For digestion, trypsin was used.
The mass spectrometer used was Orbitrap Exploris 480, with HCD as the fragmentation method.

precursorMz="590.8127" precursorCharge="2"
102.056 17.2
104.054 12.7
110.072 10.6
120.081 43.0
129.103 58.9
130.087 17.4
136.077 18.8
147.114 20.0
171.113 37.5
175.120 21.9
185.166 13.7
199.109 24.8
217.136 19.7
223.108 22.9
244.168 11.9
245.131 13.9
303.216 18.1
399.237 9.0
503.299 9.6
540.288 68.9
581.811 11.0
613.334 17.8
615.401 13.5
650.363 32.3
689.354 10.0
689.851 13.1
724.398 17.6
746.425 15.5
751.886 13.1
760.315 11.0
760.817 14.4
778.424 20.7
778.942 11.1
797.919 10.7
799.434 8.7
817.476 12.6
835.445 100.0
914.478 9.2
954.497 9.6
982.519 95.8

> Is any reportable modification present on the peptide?
No, there is none to report.

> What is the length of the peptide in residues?
10 residues long.

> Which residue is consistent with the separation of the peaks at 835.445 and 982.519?
They sit 147.074 apart, and that matches phenylalanine (F) (residue mass 147.068).

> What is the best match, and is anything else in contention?
TPFGQFQTVR
Match probability: 0.99

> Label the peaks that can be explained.
835.445 y7, 982.519 y8, 540.288 y9(2+), 120.081 imm. F, 171.113 a2, 650.363 y5, 199.109 b2, 175.120 y1, 778.424 y6, 217.136 internal PF-CO, 245.131 internal PF, 581.811 p-H2O(2+), 503.299 y4

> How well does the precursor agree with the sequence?
The computed m/z is 590.8091; the error is therefore +6.1 ppm.

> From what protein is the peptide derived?
Chaperone protein DnaJ (dnaJ, A0A8S0X2P3), residues 175 to 184.

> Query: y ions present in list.
y1, y4, y5, y6, y7, y8 and y9.